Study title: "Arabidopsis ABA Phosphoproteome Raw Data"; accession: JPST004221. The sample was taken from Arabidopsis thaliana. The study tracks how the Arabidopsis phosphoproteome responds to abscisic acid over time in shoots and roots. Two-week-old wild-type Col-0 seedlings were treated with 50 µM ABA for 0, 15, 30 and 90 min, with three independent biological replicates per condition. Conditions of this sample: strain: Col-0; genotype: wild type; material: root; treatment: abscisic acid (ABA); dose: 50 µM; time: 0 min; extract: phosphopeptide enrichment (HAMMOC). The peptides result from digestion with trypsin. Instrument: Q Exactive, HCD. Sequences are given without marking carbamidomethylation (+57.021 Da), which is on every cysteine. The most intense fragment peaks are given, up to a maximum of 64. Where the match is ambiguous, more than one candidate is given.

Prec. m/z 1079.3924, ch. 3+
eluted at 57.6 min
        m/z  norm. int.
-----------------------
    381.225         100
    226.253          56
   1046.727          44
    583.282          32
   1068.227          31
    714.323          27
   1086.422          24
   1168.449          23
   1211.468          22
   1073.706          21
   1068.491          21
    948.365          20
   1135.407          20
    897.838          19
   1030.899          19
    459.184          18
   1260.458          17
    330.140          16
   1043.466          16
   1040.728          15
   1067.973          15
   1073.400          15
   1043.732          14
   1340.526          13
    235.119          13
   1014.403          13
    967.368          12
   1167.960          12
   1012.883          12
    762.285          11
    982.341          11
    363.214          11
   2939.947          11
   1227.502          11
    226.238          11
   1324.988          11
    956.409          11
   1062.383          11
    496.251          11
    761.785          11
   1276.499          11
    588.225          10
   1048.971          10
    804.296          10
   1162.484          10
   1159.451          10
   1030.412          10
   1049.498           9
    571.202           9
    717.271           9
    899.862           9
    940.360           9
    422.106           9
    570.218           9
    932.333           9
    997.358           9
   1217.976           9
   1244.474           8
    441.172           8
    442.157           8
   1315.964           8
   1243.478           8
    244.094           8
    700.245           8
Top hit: ASGNEEESYFETGNTAS[+79.9663]GDS[+79.9663]SNQMSDPHK
Reliability: 0.85
Alternative assignments: ASGNEEESYFETGNTAS[+79.9663]GDSS[+79.9663]NQMSDPHK (confidence 0.10)
Localization is not certain.
Molecular formula: C123H184N36O61P2S
Theoretical neutral mass: 3235.1599 Da
Intensity explained: 64%
Bond coverage: 12 of 28
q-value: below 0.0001
Observed mass: 3235.155 Da
Annotated peaks, taking the likeliest candidate:
235.119 → internal-PH
244.094 → internal-NE
330.140 → b4
363.214 → y3-H2O
381.225 → y3
441.172 → b5-H2O
442.157 → b5-NH3
459.184 → b5
496.251 → y4
570.218 → b6-H2O
571.202 → b6-NH3
583.282 → y5
588.225 → b6
700.245 → b7-NH3
714.323 → y6
717.271 → b7
761.785 → y14-H3PO4^2+
762.285 → y14-H3PO4^2+ iso1
804.296 → b8
897.838 → y17-H3PO4^2+
948.365 → y18-H3PO4^2+
967.368 → b9
997.358 → y18^2+
1012.883 → y19-H3PO4^2+
1043.466 → y9
1046.727 → prec-H3PO4^3+
1073.400 → prec-H2O^3+
1073.706 → prec-NH3^3+
1086.422 → y20-H3PO4^2+
1135.407 → y20^2+
1167.960 → y21-H3PO4^2+
1211.468 → y22-H3PO4^2+
1227.502 → y11-H3PO4
1243.478 → b11
1244.474 → b11 iso1
1260.458 → y22^2+
1315.964 → y23-H2O^2+
1324.988 → y23^2+
1340.526 → y24-H3PO4^2+